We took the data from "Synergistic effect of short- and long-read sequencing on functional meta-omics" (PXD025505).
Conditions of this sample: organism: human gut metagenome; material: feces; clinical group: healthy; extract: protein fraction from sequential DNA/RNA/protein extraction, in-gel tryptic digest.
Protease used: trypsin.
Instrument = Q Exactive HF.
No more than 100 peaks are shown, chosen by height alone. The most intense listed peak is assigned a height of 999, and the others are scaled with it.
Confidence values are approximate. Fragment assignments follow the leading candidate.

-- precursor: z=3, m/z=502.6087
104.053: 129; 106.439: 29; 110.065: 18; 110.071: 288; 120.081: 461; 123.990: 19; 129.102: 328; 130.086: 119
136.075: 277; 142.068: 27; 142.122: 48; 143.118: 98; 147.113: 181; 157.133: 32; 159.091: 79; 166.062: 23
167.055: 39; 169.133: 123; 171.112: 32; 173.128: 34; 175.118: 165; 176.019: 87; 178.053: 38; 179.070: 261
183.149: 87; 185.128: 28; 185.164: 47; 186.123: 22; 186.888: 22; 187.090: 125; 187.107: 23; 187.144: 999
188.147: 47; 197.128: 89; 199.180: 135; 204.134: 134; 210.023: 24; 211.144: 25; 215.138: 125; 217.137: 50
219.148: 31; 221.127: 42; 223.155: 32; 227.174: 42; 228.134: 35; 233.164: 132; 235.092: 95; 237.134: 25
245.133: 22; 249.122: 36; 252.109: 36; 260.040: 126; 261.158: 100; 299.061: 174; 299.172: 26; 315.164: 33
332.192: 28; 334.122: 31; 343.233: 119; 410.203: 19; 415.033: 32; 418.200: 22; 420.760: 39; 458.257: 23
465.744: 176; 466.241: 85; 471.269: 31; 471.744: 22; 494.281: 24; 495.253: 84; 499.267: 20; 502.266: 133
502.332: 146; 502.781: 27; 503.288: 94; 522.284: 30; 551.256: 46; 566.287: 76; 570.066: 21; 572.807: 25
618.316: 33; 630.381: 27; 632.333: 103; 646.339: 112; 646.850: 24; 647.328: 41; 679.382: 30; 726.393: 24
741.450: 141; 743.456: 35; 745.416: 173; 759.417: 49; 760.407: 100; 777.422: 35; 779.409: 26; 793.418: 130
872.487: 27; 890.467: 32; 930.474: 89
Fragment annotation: 147.113 y1, 204.134 y2, 332.192 y3, 495.253 y4, 566.287 y5, 679.382 y6, 793.418 y7, 930.474 y8, 465.744 y8^2+, 522.284 y9^2+, 572.807 y10^2+, 646.339 y11^2+, 215.138 b2, 129.102 y1-18, 130.086 y1-17, 186.123 y2-18, 187.107 y2-17, 315.164 y3-17, 197.128 b2-18, 187.144 a2, 157.133 int. IA-28, 185.128 int. IA, 221.127 int. FT-28, 228.134 int. NI, 233.164 int. IF-28, 249.122 int. FT, 252.109 int. HN, 261.158 int. IF, 299.172 int. NIA, 466.241 int. TIHN, 499.267 int. FTIH, 110.071 H immonium, 120.081 F immonium, 136.075 Y immonium, 188.147 a2 M+1
Leading candidate: TIFTIHNIAYQGK (prob. 99%)
Modifications: none | Explained intensity: 53% | Observed mass: 1504.804 Da